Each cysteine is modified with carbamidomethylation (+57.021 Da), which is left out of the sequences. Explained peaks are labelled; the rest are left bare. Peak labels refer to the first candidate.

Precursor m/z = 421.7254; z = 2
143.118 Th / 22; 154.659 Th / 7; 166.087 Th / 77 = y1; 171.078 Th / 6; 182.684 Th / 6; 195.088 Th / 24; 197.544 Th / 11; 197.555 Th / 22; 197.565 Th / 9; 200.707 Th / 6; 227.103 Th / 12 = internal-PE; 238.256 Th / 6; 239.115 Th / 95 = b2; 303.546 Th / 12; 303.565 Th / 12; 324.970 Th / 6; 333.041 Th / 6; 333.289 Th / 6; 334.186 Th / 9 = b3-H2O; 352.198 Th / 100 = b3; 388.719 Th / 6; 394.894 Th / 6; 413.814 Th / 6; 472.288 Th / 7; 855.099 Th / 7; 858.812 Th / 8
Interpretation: THIPEVF (more likely than not, 65%)
Observed mass: 841.436 Da

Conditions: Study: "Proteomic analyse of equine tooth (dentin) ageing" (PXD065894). Origin (species): Equus caballus. Experimental condition: material: dentin. The proteins underwent trypsin digestion. Recorded on Q Exactive HF.